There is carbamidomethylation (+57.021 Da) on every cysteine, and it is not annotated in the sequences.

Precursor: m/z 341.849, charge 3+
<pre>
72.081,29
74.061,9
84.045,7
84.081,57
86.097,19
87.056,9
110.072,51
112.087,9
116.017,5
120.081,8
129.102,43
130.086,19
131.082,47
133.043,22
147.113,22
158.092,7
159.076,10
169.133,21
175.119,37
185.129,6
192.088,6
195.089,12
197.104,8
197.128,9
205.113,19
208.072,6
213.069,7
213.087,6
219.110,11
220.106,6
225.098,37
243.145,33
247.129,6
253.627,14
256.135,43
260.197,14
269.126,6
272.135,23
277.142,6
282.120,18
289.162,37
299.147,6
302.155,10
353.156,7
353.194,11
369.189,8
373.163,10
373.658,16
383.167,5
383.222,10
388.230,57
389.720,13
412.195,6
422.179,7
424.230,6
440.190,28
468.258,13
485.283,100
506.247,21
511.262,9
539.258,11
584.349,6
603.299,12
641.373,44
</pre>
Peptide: SASHGVPVNR
Certainty: secure, 99%
Modified residues: none
Share of listed intensity explained: 61%
Cleavages seen: 8 of 9
Protein match: SAM domain-containing protein (MEDL_4681, A0A8S3PYR3)
Stretches of unproven order: S1-A2
Peak identities: immonium V at 72.08, immonium N at 87.06, immonium H at 110.07, immonium R-NH3 at 112.09, a2 at 131.08, y1-NH3 at 158.09, b2 at 159.08, int. VP-CO at 169.13, y1 at 175.12, b4++ at 192.09, int. HG at 195.09, int. SH-CO at 197.10, int. VP at 197.13, int. SH at 225.10, y4++ at 243.15, y2-NH3 at 272.14, int. SHG at 282.12, y2 at 289.16, int. ASHG at 353.16, b4 at 383.17, y3 at 388.23, y7++ at 389.72, a5 at 412.20, b5-H2O at 422.18, y8-H2O++ at 424.23, b5 at 440.19, y4-NH3 at 468.26, y4 at 485.28, a6 at 511.26, b6 at 539.26, y5 at 584.35, y6 at 641.37

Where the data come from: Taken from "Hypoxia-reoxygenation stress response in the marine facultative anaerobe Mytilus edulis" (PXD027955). Material from Mytilus edulis was analysed. The study tests how isolated mitochondria of the blue mussel respond to acute hypoxia-reoxygenation stress (10 min anoxia then 15 min reoxygenation) compared with normoxic controls. Enriched mitochondrial phosphoproteins were analysed by label-free LC-MS/MS in five biological replicates per condition. Experimental condition: material: digestive gland mitochondria; extract: phosphoprotein enrichment; treatment: normoxic control. Proteins were cut into peptides with trypsin. The mass spectrometer used for acquisition was Q Exactive.